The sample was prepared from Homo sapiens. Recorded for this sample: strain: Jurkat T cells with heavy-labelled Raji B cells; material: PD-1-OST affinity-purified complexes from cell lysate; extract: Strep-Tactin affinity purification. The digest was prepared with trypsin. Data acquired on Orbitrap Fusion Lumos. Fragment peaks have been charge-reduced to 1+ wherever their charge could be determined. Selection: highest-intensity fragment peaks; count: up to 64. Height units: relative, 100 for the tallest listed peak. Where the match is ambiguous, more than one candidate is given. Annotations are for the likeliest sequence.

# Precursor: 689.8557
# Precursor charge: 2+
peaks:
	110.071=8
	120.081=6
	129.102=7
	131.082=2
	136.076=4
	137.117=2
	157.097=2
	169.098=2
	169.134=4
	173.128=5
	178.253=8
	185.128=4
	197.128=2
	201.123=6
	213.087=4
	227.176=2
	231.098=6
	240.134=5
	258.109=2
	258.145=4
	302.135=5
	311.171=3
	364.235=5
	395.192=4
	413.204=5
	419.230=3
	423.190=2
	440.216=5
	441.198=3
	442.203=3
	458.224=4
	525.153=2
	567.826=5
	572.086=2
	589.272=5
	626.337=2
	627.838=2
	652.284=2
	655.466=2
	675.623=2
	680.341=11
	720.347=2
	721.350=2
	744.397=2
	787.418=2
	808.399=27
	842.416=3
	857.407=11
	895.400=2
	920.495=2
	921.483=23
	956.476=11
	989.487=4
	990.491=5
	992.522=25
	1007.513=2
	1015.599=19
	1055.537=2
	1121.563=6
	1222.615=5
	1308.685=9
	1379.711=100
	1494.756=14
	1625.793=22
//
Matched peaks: 185.128 y1 +R(+10); 419.230 y3 +SF; 680.341 y5 +NF; 808.399 y6 +Q; 921.483 y7 +I; 992.522 y8 +A; 1121.563 y9 +E; 1222.615 y10 +T; 157.097 b2 +GV; 258.145 b3 +T; 458.224 b5 +EA; 240.134 b3-18; 440.216 b5-18; 129.102 a2; 302.135 TEA internal; 120.081 immonium F
Hits:
* GVTEAIQNFSFR(+10) | 99%
Calculated monoisotopic mass: 1377.6916 Da | Share of listed intensity explained: 30% | Protein match: CLIP-associating protein 2 (CLASP2, O75122) | Position in protein: 943-954 | Order not fixed by the main ion series: G1-V2, N8-F9, S10-F11